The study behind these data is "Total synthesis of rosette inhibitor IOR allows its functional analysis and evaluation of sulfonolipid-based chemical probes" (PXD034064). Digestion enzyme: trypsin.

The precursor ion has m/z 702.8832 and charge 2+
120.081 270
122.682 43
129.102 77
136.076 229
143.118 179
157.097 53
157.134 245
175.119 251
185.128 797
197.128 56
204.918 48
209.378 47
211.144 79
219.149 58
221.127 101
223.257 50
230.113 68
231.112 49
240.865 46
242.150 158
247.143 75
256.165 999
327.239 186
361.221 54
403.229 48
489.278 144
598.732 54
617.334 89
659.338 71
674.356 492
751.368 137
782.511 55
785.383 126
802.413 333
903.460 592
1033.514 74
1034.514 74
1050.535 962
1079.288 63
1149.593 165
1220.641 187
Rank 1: IAAVFTQGQSNIR, 99%
Mods: none | Chemical formula: C61H101N19O19 | Calculated mass: 1403.7521 Da | Precursor error: -0.2 ppm | Explained intensity: 78% | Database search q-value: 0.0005 | From protein: Membrane protein (GCM10007049_26350, A0A918Q4Q4) | Taxon: Echinicola pacifica | Measured neutral mass: 1403.752 Da | Residues the ladder does not order: I1-A2, S10-I12
Peak annotations:
- 120.081: Imm-F
- 157.134: a2
- 175.119: y1
- 185.128: b2
- 219.149: internal-VF-CO
- 230.113: internal-TQ
- 242.150: internal-AAV
- 247.143: internal-VF
- 256.165: b3
- 489.278: y4
- 617.334: y5
- 674.356: y6
- 785.383: y7-NH3
- 802.413: y7
- 903.460: y8
- 1033.514: y9-NH3
- 1034.514: y9-NH3 M+1
- 1050.535: y9
- 1149.593: y10
- 1220.641: y11